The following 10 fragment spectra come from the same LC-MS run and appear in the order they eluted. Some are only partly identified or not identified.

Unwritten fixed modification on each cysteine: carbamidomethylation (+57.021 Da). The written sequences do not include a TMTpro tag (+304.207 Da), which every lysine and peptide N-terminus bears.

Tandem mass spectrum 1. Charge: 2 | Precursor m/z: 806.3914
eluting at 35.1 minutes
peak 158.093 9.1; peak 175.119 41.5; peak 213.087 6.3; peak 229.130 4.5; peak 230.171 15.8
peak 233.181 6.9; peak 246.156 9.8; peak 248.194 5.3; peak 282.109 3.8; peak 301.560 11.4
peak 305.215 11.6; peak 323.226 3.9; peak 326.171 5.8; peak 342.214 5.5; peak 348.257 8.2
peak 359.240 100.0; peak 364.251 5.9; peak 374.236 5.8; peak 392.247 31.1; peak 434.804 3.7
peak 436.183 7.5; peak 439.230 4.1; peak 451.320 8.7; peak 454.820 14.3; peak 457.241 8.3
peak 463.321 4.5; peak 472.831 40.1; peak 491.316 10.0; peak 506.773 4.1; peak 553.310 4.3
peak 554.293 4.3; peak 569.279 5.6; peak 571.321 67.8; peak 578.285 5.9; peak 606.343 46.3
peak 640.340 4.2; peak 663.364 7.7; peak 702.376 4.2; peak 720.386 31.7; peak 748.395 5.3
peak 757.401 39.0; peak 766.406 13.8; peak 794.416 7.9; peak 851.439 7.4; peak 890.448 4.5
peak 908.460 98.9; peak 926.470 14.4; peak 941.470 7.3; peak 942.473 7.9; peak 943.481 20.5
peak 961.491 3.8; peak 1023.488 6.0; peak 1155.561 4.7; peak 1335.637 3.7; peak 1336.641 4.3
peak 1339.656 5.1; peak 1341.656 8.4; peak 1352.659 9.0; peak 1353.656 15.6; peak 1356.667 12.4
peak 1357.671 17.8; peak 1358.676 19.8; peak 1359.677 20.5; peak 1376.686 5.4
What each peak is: 175.119 y_1 +R, 246.156 y_2 +A, 359.240 y_3 +L, 571.321 y_5 +PD, 926.470 y_10, 158.093 y_1-NH3, 229.130 y_2-NH3, 342.214 y_3-NH3, 457.241 y_4-NH3, 553.310 y_5-H2O, 554.293 y_5-NH3, 640.340 y_6-H2O, 794.416 y_8-H2O, 851.439 y_9-H2O, 908.460 y_10-H2O, 1023.488 y_11-H2O, 702.376 b_5-H3PO4, 943.481 b_8-H3PO4, 1155.561 b_10-H3PO4, 757.401 parent-H3PO4++, 213.087 int PD, 326.171 int PDL, 305.215 intact tag
Rank 1: S[+79.9663]VN[+0.9840]GGPGSPDLAR
Confidence: possible

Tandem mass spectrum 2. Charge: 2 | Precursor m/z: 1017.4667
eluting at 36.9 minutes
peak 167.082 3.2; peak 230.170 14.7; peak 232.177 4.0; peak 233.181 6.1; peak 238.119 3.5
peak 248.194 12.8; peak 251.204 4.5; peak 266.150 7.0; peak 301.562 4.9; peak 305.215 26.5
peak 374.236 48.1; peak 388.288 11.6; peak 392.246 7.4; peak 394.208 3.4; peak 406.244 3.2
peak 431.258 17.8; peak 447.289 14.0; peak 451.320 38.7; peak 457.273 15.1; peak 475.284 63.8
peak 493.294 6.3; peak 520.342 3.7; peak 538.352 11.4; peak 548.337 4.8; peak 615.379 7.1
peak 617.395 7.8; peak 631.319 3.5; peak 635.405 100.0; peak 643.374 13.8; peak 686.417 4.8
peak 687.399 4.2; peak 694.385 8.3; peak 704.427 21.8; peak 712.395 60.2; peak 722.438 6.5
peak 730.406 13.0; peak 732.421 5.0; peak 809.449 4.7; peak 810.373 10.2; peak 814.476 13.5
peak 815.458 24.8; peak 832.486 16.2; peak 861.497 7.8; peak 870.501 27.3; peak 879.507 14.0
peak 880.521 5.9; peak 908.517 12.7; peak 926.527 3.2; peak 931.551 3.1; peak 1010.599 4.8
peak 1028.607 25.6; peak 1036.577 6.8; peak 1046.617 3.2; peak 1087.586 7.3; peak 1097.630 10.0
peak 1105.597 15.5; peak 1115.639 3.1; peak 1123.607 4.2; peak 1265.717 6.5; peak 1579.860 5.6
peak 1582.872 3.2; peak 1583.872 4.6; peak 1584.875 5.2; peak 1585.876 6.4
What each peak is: no assignments
Rank 1: not identified

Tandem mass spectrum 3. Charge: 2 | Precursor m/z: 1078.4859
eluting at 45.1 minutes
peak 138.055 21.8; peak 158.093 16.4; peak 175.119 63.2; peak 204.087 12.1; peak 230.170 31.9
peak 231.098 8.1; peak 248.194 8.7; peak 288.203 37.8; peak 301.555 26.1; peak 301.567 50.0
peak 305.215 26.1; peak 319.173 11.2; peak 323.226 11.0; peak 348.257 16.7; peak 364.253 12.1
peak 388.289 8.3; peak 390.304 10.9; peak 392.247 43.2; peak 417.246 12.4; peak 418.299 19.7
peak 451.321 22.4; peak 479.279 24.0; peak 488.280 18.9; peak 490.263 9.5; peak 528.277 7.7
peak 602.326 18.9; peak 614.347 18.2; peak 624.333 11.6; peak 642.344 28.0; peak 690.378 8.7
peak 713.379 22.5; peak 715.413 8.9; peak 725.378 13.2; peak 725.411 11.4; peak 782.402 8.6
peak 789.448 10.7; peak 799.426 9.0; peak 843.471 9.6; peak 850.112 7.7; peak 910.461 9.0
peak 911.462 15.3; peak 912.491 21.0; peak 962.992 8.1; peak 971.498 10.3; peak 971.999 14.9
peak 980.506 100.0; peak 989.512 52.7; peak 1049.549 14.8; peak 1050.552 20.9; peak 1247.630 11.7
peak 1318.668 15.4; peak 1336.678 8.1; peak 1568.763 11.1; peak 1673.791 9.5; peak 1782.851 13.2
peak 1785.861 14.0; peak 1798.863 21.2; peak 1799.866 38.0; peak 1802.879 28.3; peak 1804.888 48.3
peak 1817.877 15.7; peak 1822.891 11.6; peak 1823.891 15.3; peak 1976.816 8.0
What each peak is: 175.119 y_1 +R, 288.203 y_2 +L, 417.246 y_3 +E, 602.326 y_5 +GQ, 715.413 y_6 +L, 843.471 y_7 +Q, 392.247 b_1 +S, 479.279 b_2 +S, 642.344 b_3 +Y, 713.379 b_4 +A, 158.093 y_1-NH3, 528.277 y_4-NH3, 912.491 y_8-H3PO4, 1049.549 y_9-H3PO4, 624.333 b_3-H2O, 782.402 b_5-H3PO4, 910.461 b_6-H3PO4, 364.253 a_1, 614.347 a_3, 305.215 intact tag, 911.462 b_6-H3PO4 13C, 1050.552 y_9-H3PO4 13C
Rank 1: SSYAS[+79.9663]QHS[+79.9663]QLGQELR isolated at M+1
Confidence: confident

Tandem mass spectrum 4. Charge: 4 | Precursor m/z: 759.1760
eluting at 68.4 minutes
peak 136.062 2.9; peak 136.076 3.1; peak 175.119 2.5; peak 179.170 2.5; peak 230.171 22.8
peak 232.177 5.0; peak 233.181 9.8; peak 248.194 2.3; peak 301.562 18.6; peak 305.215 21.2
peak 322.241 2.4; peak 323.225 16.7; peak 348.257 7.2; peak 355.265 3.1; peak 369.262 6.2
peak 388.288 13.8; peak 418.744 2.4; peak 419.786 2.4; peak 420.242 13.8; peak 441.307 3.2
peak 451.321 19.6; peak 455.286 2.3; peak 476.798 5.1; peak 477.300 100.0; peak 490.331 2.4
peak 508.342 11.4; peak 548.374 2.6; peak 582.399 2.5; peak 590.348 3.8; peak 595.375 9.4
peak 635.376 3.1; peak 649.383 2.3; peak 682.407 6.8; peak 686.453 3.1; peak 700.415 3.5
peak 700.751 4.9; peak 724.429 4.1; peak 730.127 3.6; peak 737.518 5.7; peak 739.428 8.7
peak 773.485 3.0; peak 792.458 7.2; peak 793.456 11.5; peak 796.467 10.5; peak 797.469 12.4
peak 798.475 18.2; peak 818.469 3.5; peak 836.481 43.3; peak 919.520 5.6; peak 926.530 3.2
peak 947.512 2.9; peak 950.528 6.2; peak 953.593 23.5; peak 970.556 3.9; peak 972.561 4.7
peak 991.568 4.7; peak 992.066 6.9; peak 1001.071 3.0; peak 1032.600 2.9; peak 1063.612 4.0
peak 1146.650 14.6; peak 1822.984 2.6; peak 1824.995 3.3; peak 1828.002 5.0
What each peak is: 451.321 y_1 +K, 508.342 y_2 +G, 595.375 y_3 +S, 682.407 y_4 +S, 739.428 y_5 +G, 836.481 y_6 +P, 418.744 y_6++, 737.518 b_1 +K, 369.262 b_1++, 419.786 b_2++ +T, 953.593 b_3 +D, 477.300 b_3++, 590.348 b_5++ +PE, 490.331 y_2-H2O, 818.469 y_6-H2O, 919.520 y_7-H3PO4, 1032.600 y_8-H3PO4, 991.568 y_14-H3PO4++, 724.429 int FSGK, 950.528 int PEFSGK, 305.215 intact tag, 992.066 y_14-H3PO4++ 13C
Rank 1: KTDPEFSGKLT[+79.9663]PGSSGK isolated at M+1
Confidence: probable

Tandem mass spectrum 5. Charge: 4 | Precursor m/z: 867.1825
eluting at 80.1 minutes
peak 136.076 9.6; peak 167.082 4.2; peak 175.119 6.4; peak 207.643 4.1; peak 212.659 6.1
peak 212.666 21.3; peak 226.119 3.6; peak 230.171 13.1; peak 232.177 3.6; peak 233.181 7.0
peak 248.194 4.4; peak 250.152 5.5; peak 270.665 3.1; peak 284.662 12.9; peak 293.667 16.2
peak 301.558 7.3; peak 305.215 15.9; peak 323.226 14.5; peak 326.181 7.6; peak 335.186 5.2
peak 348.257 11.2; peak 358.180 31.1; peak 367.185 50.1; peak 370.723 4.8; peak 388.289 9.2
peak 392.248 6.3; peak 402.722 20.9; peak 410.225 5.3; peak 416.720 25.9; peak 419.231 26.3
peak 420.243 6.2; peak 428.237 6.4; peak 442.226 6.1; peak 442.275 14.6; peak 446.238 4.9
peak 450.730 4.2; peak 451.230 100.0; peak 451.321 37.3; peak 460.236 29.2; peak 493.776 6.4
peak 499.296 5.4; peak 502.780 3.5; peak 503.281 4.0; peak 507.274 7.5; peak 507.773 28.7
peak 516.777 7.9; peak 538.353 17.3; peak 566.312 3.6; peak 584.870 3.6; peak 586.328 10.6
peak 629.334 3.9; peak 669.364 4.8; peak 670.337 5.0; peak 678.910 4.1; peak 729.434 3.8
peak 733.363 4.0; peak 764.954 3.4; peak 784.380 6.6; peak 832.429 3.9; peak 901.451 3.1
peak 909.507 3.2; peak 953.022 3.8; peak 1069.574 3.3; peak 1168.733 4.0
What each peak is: 451.321 y_1 +K, 442.275 b_1 +H, 499.296 b_2 +G, 250.152 b_2++, 586.328 b_3 +S, 293.667 b_3++, 733.363 b_4 +M[+15.9949], 367.185 b_4++, 832.429 b_5 +V, 416.720 b_5++, 460.236 b_6++ +S, 516.777 b_7++ +L, 566.312 b_8++ +V, 284.662 b_3-H2O++, 669.364 b_4-CH4SO, 358.180 b_4-H2O++, 901.451 b_6-H2O, 451.230 b_6-H2O++, 507.773 b_7-H2O++, 629.334 b_10-H3PO4++, 136.076 immonium Y, 305.215 intact tag
Rank 1: HGSM[+15.9949]VSLVS[+79.9663]GASGYS[+79.9663]ATSTSSFKK isolated at M+1
Confidence: unlikely
Lower-ranked matches: HGSM[+15.9949]VSLVS[+79.9663]GAS[+79.9663]GYSATSTSSFKK isolated at M+1 (unlikely); HGSM[+15.9949]VSLVS[+79.9663]GASGY[+79.9663]SATSTSSFKK isolated at M+1 (unlikely); HGSM[+15.9949]VSLVS[+79.9663]GASGYSATS[+79.9663]TSSFKK isolated at M+1 (unlikely)

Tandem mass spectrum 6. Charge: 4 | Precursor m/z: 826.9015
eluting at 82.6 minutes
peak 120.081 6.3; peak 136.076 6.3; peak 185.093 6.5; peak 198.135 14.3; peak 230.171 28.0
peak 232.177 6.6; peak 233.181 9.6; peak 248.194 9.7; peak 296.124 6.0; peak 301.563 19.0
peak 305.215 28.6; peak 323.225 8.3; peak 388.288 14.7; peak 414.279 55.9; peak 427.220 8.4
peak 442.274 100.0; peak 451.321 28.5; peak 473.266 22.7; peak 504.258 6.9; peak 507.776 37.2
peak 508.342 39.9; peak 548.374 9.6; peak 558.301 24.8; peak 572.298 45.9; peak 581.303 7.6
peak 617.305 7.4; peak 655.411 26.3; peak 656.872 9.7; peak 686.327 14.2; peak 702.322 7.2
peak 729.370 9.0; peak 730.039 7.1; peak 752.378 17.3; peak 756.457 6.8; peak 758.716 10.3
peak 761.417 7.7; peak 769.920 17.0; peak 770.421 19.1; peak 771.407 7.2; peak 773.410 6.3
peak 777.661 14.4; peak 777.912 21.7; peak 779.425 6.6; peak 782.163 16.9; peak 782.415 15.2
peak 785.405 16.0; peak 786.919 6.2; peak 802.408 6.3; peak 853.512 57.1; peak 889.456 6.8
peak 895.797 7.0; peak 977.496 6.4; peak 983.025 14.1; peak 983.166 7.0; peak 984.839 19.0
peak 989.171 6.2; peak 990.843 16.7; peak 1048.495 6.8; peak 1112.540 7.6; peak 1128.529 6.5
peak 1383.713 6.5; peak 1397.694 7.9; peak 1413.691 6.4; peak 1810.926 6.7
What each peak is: 451.321 y_1 +K, 508.342 y_2 +G, 655.411 y_3 +F, 756.457 y_4 +T, 853.512 y_5 +P, 442.274 b_1 +H, 473.266 b_5++, 656.872 y_9-H3PO4++, 769.920 y_11-H3PO4++, 983.025 y_15-H3PO4++, 771.407 b_4-H2O, 507.776 b_6-H3PO4++, 572.298 b_7-H3PO4++, 785.405 b_11-H3PO4++, 414.279 a_1, 185.093 int PS, 427.220 int EPSL, 504.258 int PSYR, 617.305 int PESFR, 120.081 immonium F, 136.076 immonium Y, 305.215 intact tag, 770.421 y_11-H3PO4++ 13C
Rank 1: HPSYRS[+79.9663]EPSLEPESFRS[+79.9663]PTFGK isolated at M+1
Confidence: probable
Lower-ranked matches: HPSYRS[+79.9663]EPSLEPES[+79.9663]FRSPTFGK isolated at M+1 (unlikely)

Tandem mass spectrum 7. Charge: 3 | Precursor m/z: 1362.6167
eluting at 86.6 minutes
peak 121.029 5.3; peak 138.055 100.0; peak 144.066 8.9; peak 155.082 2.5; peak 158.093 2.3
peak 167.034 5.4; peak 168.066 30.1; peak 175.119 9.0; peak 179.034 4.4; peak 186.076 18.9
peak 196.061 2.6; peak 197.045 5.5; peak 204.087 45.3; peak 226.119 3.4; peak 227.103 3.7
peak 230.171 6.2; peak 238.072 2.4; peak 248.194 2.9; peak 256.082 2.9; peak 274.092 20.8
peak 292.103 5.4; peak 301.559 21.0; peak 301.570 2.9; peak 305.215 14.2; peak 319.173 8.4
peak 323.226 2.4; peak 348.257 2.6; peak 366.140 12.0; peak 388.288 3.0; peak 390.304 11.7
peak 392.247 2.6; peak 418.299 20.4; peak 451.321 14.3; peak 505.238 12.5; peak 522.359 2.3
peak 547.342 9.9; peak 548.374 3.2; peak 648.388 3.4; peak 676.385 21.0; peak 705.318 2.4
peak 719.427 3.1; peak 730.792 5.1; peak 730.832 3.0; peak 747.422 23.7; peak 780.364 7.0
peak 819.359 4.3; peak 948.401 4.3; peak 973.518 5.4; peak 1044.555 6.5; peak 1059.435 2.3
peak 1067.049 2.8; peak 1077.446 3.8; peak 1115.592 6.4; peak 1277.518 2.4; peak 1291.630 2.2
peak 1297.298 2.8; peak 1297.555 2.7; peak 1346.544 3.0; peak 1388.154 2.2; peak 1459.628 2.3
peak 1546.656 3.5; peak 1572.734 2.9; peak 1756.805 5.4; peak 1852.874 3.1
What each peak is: 175.119 y_1 +R, 319.173 y_3 +GS, 505.238 y_5 +GE, 705.318 y_7 +AE, 819.359 y_8 +N, 948.401 y_9 +E, 1077.446 y_10 +E, 1277.518 y_12 +AE, 418.299 b_1 +I, 547.342 b_2 +E, 676.385 b_3 +E, 747.422 b_4 +A, 973.518 b_6 +PE, 1044.555 b_7 +A, 1115.592 b_8 +A, 158.093 y_1-NH3, 1059.435 y_10-H2O, 1346.544 y_13-H3PO4, 1459.628 y_14-H3PO4, 1546.656 y_15-H3PO4, 1756.805 y_17-H3PO4, 1067.049 b_18-H3PO4++, 390.304 a_1, 648.388 a_3, 719.427 a_4, 305.215 intact tag
Rank 1: IEEAPEAAPQPSQARPSS[+79.9663]PISLS[+79.9663]AEEENAEGEGSR isolated at M+1
Confidence: likely
Lower-ranked matches: IEEAPEAAPQPS[+79.9663]QARPSSPISLS[+79.9663]AEEENAEGEGSR isolated at M+1 (unlikely); IEEAPEAAPQPSQARPS[+79.9663]SPISLS[+79.9663]AEEENAEGEGSR isolated at M+1 (unlikely)

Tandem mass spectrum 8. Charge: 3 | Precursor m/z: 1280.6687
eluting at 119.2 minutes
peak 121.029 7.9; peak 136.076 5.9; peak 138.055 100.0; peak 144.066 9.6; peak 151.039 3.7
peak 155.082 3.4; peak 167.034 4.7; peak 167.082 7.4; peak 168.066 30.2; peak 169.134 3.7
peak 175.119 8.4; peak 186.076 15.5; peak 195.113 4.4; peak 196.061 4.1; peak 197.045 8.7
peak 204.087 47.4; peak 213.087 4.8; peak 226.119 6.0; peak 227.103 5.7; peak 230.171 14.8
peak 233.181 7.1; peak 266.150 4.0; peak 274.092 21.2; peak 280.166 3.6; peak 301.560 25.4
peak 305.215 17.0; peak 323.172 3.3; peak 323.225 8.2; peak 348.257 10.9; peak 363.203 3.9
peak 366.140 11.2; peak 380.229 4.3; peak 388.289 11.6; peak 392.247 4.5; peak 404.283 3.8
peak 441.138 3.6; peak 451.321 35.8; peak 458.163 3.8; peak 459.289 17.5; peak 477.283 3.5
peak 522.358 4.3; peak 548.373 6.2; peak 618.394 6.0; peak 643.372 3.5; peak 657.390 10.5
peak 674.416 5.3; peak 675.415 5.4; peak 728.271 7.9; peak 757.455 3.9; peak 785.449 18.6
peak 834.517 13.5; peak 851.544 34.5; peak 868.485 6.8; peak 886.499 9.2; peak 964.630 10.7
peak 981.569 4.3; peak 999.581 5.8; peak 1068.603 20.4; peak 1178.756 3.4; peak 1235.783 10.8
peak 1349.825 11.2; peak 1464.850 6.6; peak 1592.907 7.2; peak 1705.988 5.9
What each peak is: 451.321 y_1 +K, 851.544 y_4 +PFR, 964.630 y_5 +I, 1178.756 y_7 +TI, 1235.783 y_8 +G, 618.394 y_8++, 1349.825 y_9 +N, 675.415 y_9++, 1464.850 y_10 +D, 1592.907 y_11 +Q, 1705.988 y_12 +I, 459.289 b_2 +PG, 657.390 b_4 +PT, 785.449 b_5 +Q, 886.499 b_6 +T, 999.581 b_7 +L, 834.517 y_4-NH3, 868.485 b_6-H2O, 981.569 b_7-H2O, 1068.603 b_8-H3PO4, 757.455 a_5, 458.163 int NNND, 305.215 intact tag
Rank 1: PGPTQTLS[+79.9663]PNGENNNDIIQDNGTIIPFRK isolated at M+1
Confidence: likely
Lower-ranked matches: PGPTQTLS[+79.9663]PN[+0.9840]GENNNDIIQDNGTIIPFRK (unlikely)

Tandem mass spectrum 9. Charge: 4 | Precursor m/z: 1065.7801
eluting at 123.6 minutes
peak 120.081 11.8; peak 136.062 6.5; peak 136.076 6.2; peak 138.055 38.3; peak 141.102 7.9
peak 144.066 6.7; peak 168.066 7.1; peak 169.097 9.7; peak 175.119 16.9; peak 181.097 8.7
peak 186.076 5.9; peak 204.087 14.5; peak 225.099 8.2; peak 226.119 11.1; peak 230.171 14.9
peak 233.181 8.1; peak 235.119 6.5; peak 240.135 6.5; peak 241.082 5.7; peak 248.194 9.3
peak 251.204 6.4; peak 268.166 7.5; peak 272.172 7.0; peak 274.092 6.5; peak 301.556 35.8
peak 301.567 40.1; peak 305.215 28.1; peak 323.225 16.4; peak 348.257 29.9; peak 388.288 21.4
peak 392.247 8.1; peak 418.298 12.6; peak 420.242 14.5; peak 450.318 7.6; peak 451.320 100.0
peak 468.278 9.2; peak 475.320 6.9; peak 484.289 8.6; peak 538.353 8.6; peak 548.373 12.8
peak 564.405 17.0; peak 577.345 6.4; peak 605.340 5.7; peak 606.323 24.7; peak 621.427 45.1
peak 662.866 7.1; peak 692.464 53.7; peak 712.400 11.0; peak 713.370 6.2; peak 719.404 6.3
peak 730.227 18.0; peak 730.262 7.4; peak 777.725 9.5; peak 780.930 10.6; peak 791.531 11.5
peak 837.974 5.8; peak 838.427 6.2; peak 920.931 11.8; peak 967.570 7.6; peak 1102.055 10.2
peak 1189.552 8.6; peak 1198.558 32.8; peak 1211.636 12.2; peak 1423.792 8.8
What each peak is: 451.320 y_1 +K, 564.405 y_2 +L, 621.427 y_3 +G, 692.464 y_4 +A, 791.531 y_5 +V, 420.242 b_1 +D, 967.570 b_3 +KD, 484.289 b_3++, 1211.636 b_5 +ED, 606.323 b_5++, 662.866 b_6++ +L, 1423.792 b_7 +V, 712.400 b_7++, 780.930 b_8++ +H, 392.247 a_1, 120.081 immonium F, 305.215 intact tag
Rank 1: DKDEDLVHIM[+15.9949]EHDQLS[+79.9663]FS[+79.9663]SVTEQVAGLK isolated at M+1
Confidence: unlikely
Lower-ranked matches: DKDEDLVHIM[+15.9949]EHDQLSFS[+79.9663]S[+79.9663]VTEQVAGLK isolated at M+1 (unlikely); DKDEDLVHIM[+15.9949]EHDQLS[+79.9663]FSS[+79.9663]VTEQVAGLK isolated at M+1 (unlikely); DKDEDLVHIM[+15.9949]EHDQLSFS[+79.9663]SVT[+79.9663]EQVAGLK isolated at M+1 (unlikely)

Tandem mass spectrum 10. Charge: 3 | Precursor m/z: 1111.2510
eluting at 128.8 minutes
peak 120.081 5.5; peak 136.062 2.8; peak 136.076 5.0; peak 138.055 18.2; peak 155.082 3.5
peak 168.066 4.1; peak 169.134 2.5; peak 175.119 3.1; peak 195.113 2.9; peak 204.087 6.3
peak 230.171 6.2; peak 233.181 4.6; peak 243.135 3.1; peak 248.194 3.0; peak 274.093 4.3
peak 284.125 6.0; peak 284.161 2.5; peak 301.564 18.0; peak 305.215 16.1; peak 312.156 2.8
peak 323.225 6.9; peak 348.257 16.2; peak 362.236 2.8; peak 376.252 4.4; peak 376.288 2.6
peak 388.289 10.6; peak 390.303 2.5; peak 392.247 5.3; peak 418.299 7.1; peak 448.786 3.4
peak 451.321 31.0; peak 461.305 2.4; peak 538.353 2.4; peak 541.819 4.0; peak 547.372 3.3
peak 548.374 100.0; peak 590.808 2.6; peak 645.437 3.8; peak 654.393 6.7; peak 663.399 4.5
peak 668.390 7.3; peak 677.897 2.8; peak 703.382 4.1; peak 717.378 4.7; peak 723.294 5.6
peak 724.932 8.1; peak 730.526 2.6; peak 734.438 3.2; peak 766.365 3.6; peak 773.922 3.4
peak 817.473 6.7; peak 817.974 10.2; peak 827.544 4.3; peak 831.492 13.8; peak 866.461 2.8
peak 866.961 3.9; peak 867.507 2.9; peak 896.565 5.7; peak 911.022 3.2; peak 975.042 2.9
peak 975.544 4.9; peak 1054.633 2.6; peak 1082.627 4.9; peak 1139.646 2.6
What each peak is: 451.321 y_1 +K, 548.374 y_2 +P, 663.399 y_3 +D, 734.438 y_4 +A, 831.492 y_5 +P, 418.299 b_1 +I, 645.437 b_3 +AR, 323.225 b_3++, 766.365 b_11++, 827.544 b_5-H3PO4, 590.808 b_8-H3PO4++, 717.378 b_11-H3PO4++, 773.922 b_12-H3PO4++, 866.461 b_14-H3PO4++, 390.303 a_1, 155.082 int GP, 243.135 int EL, 284.125 int EGP, 305.215 intact tag, 866.961 b_14-H3PO4++ 13C
Rank 1: IARLS[+79.9663]S[+79.9663]GEGPVLANVSELELPADPK isolated at M+1
Confidence: confident

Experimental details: Sample origin: Mus musculus. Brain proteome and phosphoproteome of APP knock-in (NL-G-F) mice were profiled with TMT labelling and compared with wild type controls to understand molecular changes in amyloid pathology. The sample: material: brain. Cleavage enzyme: trypsin. Instrument: Q Exactive HF; fragmentation: HCD.